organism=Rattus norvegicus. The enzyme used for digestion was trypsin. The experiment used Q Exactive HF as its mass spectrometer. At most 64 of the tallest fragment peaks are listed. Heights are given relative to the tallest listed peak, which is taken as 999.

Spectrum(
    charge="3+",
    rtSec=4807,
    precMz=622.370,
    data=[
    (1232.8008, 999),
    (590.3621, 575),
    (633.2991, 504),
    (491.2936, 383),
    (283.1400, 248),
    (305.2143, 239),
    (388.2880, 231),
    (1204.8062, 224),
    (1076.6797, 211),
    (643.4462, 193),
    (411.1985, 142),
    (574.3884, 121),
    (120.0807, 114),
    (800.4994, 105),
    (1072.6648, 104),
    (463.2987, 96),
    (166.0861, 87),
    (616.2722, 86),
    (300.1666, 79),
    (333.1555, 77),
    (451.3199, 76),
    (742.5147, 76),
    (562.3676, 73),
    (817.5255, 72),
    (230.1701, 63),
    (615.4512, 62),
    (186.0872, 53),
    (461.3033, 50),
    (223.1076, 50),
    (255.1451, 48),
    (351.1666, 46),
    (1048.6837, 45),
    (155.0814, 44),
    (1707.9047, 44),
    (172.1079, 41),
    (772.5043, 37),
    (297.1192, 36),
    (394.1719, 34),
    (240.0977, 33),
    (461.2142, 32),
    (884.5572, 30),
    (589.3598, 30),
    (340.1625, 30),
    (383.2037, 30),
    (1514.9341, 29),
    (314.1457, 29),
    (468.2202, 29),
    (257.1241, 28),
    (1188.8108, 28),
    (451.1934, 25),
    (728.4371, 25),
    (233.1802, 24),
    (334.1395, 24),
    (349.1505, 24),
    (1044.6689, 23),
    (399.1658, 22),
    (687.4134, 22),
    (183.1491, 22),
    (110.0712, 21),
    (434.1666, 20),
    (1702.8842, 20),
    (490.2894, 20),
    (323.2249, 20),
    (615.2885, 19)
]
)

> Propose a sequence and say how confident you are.
[+304.2071]-WVPIK[+304.2071]PGQQGF
ID confidence: confident

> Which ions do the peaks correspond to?
120.0807 (Imm-F); 155.0814 (PG internal); 166.0861 (y1); 186.0872 (GQ internal); 223.1076 (y2); 257.1241 (QQ internal); 283.1400 (PGQ internal); 305.2143 (intact tag); 314.1457 (GQQ internal); 333.1555 (y3-H2O); 334.1395 (y3-NH3); 351.1666 (y3); 411.1985 (PGQQ internal); 461.2142 (y4-H2O); 463.2987 (a1); 468.2202 (PGQQG internal); 491.2936 (b1); 562.3676 (a2); 590.3621 (b2); 616.2722 (y6-NH3); 633.2991 (y6); 643.4462 (PIK[+304.2071] internal); 687.4134 (b3); 742.5147 (VPIK[+304.2071] internal); 772.5043 (a4); 800.4994 (b4); 1204.8062 (a5); 1232.8008 (b5); 1514.9341 (b8)

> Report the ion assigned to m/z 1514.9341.
m/z 1514.9341 is due to b8, that is, the first 8 residues (WVPIKPGQ), charge 1+.

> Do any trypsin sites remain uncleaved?
Missed sites: 0.

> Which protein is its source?
Ena/VASP-like protein (Evl, O08719), residues 29 to 39; number of other genes with the same peptide: 1.

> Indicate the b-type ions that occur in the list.
b1, b2, b3, b4, b5 and b8.